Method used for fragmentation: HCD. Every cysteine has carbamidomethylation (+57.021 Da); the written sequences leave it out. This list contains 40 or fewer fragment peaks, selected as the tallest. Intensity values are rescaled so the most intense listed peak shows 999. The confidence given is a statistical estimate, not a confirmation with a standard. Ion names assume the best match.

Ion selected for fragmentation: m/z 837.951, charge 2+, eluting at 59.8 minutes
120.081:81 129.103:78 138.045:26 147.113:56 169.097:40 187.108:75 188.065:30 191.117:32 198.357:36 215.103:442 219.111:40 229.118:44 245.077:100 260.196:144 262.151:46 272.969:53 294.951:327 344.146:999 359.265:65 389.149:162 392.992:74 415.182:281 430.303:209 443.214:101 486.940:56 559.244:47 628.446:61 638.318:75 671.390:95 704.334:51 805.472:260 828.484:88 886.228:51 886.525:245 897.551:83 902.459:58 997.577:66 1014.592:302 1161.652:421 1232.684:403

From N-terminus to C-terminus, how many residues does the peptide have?
It has 15 residues.

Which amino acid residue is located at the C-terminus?
Lysine, i.e. K.

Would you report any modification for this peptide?
No, none.

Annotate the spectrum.
120.08 (Imm-F); 129.10 (y1-H2O); 147.11 (y1); 187.11 (a2); 191.12 (int. AF-CO); 215.10 (b2); 219.11 (int. AF); 229.12 (int. EV); 245.08 (int. DE); 260.20 (y2); 344.15 (b3); 359.27 (y3); 415.18 (int. DEVA); 430.30 (y4); 443.21 (b4); 628.45 (y6); 886.53 (y8); 1014.59 (y9); 1161.65 (y10); 1232.68 (y11)

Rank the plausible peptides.
VDEVAFQEEVVAVLK [99%]

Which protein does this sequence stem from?
Replication factor C subunit 4 (RFC4, P35249), residues 49 to 63.

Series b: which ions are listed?
b2, b3 and b4.